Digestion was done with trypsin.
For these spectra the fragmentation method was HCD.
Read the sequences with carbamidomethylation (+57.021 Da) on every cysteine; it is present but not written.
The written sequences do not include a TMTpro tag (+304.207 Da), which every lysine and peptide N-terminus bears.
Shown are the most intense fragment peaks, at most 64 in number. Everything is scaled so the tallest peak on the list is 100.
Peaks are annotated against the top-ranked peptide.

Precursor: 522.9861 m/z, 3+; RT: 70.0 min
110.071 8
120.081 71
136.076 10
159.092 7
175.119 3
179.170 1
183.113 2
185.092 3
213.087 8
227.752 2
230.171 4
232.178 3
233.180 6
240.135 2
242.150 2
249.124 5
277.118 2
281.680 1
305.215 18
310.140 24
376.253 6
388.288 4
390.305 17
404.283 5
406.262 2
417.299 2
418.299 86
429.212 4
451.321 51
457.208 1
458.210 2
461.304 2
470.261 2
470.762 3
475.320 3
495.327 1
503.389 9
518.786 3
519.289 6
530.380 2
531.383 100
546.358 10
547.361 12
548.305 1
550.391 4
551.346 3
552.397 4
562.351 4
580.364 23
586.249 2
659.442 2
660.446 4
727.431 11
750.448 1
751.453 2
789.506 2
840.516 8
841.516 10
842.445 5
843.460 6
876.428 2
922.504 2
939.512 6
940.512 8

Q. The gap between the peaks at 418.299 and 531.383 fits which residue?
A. Subtraction gives 113.084, which matches the residue mass of leucine or isoleucine (L/I) (113.084).

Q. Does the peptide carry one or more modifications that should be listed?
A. Nope.

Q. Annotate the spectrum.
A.
| m/z | ion |
|---|---|
| 451.321 | y1 |
| 580.364 | y2 |
| 727.431 | y3 |
| 939.512 | y5 |
| 470.261 | y5(2+) |
| 518.786 | y6(2+) |
| 418.299 | b1 |
| 531.383 | b2 |
| 840.516 | b5 |
| 562.351 | y2-H2O |
| 281.680 | y2-H2O(2+) |
| 390.305 | a1 |
| 503.389 | a2 |
| 185.092 | int(PD-CO) |
| 213.087 | int(PD) |
| 249.124 | int(FE-CO) |
| 277.118 | int(FE) |
| 310.140 | int(PPD) |
| 457.208 | int(PPDF) |
| 586.249 | int(PPDFE) |
| 120.081 | immonium F |
| 305.215 | whole tag |
| 470.762 | y5(2+) 13C |

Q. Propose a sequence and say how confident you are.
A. LLPPDFEK (confidence 0.99)

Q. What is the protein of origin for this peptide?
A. SH3 domain-containing kinase-binding protein 1 (SH3KBP1, Q96B97), residues 325 to 332.

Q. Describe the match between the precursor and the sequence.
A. Calc. m/z 522.9844, error +3.2 ppm.

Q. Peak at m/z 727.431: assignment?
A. The signal at m/z 727.431 corresponds to y3, namely the last 3 residues (FEK), charge 1+.

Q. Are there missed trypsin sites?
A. No site was missed.